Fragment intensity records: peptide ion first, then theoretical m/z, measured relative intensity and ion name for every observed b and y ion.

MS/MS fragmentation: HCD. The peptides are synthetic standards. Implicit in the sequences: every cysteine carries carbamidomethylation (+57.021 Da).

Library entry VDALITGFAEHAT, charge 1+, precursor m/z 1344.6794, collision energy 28
Masse 1225.621, Int. 100 [b12]
Masse 1154.584, Int. 78 [b11]
Masse 833.379, Int. 46 [y8]
Masse 1130.584, Int. 37 [y11]
Masse 732.331, Int. 29 [y7]
Masse 328.162, Int. 27 [y3]
Masse 528.241, Int. 22 [y5]
Masse 1017.525, Int. 19 [b10]
Masse 888.483, Int. 16 [b9]
Masse 457.204, Int. 15 [y4]
Masse 946.463, Int. 13 [y9]
Masse 399.224, Int. 11 [b4]
Masse 675.310, Int. 9 [y6]
Masse 817.445, Int. 9 [b8]
Masse 512.308, Int. 8 [b5]
Masse 286.140, Int. 5 [b3]
Masse 1059.547, Int. 5 [y10]

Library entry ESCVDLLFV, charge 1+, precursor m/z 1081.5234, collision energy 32
Masse 591.208, Int. 100 [b5]
Masse 377.113, Int. 84 [b3]
Masse 704.292, Int. 45 [b6]
Masse 265.155, Int. 14 [y2]
Masse 817.376, Int. 14 [b7]
Masse 476.181, Int. 11 [b4]

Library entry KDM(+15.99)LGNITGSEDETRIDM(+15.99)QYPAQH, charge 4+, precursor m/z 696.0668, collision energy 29
Masse 156.077, Int. 100 [y1]
Masse 946.908, Int. 78 [y16^2]
Masse 675.313, Int. 70 [b6]
Masse 452.225, Int. 60 [y4]
Masse 788.397, Int. 41 [b7]
Masse 810.360, Int. 35 [y13^2]
Masse 445.226, Int. 34 [b8^2]
Masse 997.431, Int. 29 [y17^2]
Masse 874.881, Int. 20 [y14^2]
Masse 688.325, Int. 14 [y11^2]
Masse 615.289, Int. 13 [y5]
Masse 752.846, Int. 13 [y12^2]
Masse 889.445, Int. 13 [b8]
Masse 918.397, Int. 12 [y15^2]
Masse 946.466, Int. 12 [b9]
Masse 504.249, Int. 8 [b4]
Masse 284.135, Int. 7 [y2]
Masse 338.160, Int. 7 [b6^2]
Masse 637.801, Int. 7 [y10^2]
Masse 1083.986, Int. 7 [b19^2]
Masse 226.616, Int. 5 [y4^2]
Masse 355.172, Int. 5 [y3]
Masse 391.165, Int. 5 [b3]
Masse 394.702, Int. 5 [b7^2]
Masse 665.290, Int. 5 [y17^3]
Masse 561.270, Int. 4 [b5]
Masse 244.129, Int. 3 [b2]
Masse 473.737, Int. 3 [b9^2]
Masse 517.253, Int. 3 [b10^2]
Masse 555.258, Int. 3 [b15^3]

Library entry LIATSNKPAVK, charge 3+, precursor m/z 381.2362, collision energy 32
Masse 414.271, Int. 100 [y4]
Masse 147.113, Int. 66 [y1]
Masse 743.441, Int. 57 [y7]
Masse 422.748, Int. 36 [y8^2]
Masse 372.224, Int. 28 [y7^2]
Masse 246.181, Int. 24 [y2]
Masse 458.267, Int. 24 [y9^2]
Masse 656.409, Int. 21 [y6]
Masse 844.489, Int. 21 [y8]
Masse 227.175, Int. 20 [b2]
Masse 542.366, Int. 18 [y5]
Masse 915.526, Int. 9 [y9]
Masse 317.218, Int. 8 [y3]
Masse 328.708, Int. 4 [y6^2]
Masse 514.809, Int. 3 [y10^2]
Masse 207.639, Int. 2 [y4^2]

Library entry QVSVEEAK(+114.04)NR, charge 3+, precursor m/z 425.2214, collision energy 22
Masse 523.765, Int. 100 [y8^2]
Masse 430.715, Int. 91 [y6^2]
Masse 289.162, Int. 78 [y2]
Masse 531.300, Int. 60 [y3]
Masse 301.672, Int. 58 [y4^2]
Masse 602.337, Int. 45 [y4]
Masse 480.249, Int. 31 [y7^2]
Masse 731.379, Int. 28 [y5]
Masse 266.154, Int. 27 [y3^2]
Masse 366.193, Int. 26 [y5^2]
Masse 860.422, Int. 26 [y6]
Masse 228.134, Int. 20 [b2]
Masse 175.119, Int. 12 [y1]
Masse 543.277, Int. 11 [b5]
Masse 414.235, Int. 8 [b4]
Masse 672.320, Int. 8 [b6]
Masse 573.299, Int. 7 [y9^2]
Masse 743.357, Int. 3 [b7]
Masse 315.166, Int. 2 [b3]
Masse 493.251, Int. 2 [b8^2]

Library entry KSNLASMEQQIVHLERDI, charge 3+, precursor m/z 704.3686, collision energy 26
Masse 782.416, Int. 100 [y6]
Masse 834.922, Int. 75 [y14^2]
Masse 992.002, Int. 75 [y17^2]
Masse 391.711, Int. 50 [y6^2]
Masse 559.269, Int. 50 [b10^2]
Masse 799.404, Int. 50 [y13^2]
Masse 881.484, Int. 50 [y7]
Masse 532.273, Int. 25 [y4]
Masse 645.357, Int. 25 [y5]
Masse 733.875, Int. 25 [b13^2]
Masse 948.486, Int. 25 [y16^2]

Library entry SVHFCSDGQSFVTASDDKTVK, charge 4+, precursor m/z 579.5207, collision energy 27
Masse 649.335, Int. 100 [y12^2]
Masse 532.285, Int. 71 [y10^2]
Masse 482.751, Int. 56 [y9^2]
Masse 605.819, Int. 34 [y11^2]
Masse 964.495, Int. 34 [y9]
Masse 792.410, Int. 28 [y7]
Masse 833.325, Int. 22 [b7]
Masse 147.113, Int. 20 [y1]
Masse 741.875, Int. 19 [y14^2]
Masse 863.447, Int. 19 [y8]
Masse 432.227, Int. 18 [y8^2]
Masse 417.166, Int. 17 [b7^2]
Masse 445.677, Int. 15 [b8^2]
Masse 631.266, Int. 14 [b5]
Masse 562.272, Int. 13 [y16^3]
Masse 324.167, Int. 12 [b3]
Masse 890.346, Int. 11 [b8]
Masse 159.113, Int. 10 [y4^3]
Masse 713.365, Int. 9 [y13^2]
Masse 718.298, Int. 9 [b6]
Masse 509.706, Int. 8 [b9^2]
Masse 799.389, Int. 7 [y15^2]
Masse 396.709, Int. 6 [y7^2]
Masse 471.235, Int. 6 [b4]
Masse 553.222, Int. 6 [b10^2]
Masse 1063.563, Int. 6 [y10]
Masse 1105.437, Int. 5 [b10]
Masse 187.108, Int. 4 [b2]
Masse 246.181, Int. 4 [y2]

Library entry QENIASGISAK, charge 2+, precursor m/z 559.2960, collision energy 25
Masse 633.357, Int. 100 [y7]
Masse 562.320, Int. 44 [y6]
Masse 860.484, Int. 28 [y9]
Masse 258.108, Int. 16 [b2]
Masse 475.287, Int. 14 [y5]
Masse 305.182, Int. 13 [y3]
Masse 147.113, Int. 10 [y1]
Masse 746.441, Int. 10 [y8]
Masse 218.150, Int. 9 [y2]
Masse 372.151, Int. 6 [b3]
Masse 485.235, Int. 6 [b4]
Masse 989.526, Int. 5 [y10]
Masse 418.266, Int. 2 [y4]
Masse 430.745, Int. 2 [y9^2]
Masse 971.479, Int. 2 [b10]
Masse 556.273, Int. 1 [b5]

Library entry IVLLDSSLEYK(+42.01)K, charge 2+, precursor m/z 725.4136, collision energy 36
Masse 213.160, Int. 100 [b2]
Masse 480.282, Int. 42 [y3]
Masse 1011.499, Int. 41 [y8]
Masse 317.218, Int. 39 [y2]
Masse 896.472, Int. 28 [y7]
Masse 1124.583, Int. 28 [y9]
Masse 326.244, Int. 24 [b3]
Masse 1237.667, Int. 23 [y10]
Masse 609.324, Int. 18 [y4]
Masse 722.408, Int. 12 [y5]
Masse 809.440, Int. 9 [y6]
Masse 147.113, Int. 5 [y1]
Masse 1336.736, Int. 1 [y11]

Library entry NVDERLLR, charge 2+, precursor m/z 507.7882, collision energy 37
Masse 343.719, Int. 100 [y5^2]
Masse 175.119, Int. 38 [y1]
Masse 279.198, Int. 21 [y4^2]
Masse 401.287, Int. 12 [y3]
Masse 214.119, Int. 7 [b2]
Masse 614.289, Int. 7 [b5]
Masse 840.457, Int. 7 [b7]
Masse 288.203, Int. 6 [y2]
Masse 401.233, Int. 6 [y6^2]
Masse 727.373, Int. 5 [b6]
Masse 450.767, Int. 4 [y7^2]
Masse 801.458, Int. 4 [y6]
Masse 329.146, Int. 2 [b3]
Masse 686.431, Int. 1 [y5]

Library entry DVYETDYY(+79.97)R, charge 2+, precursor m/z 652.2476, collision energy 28
Masse 797.287, Int. 100 [y5]
Masse 1089.392, Int. 63 [y7]
Masse 926.329, Int. 44 [y6]
Masse 696.239, Int. 30 [y4]
Masse 215.103, Int. 29 [b2]
Masse 581.212, Int. 24 [y3]
Masse 378.166, Int. 11 [b3]
Masse 175.119, Int. 10 [y1]
Masse 545.200, Int. 10 [y7^2]
Masse 418.149, Int. 7 [y2]
Masse 507.209, Int. 4 [b4]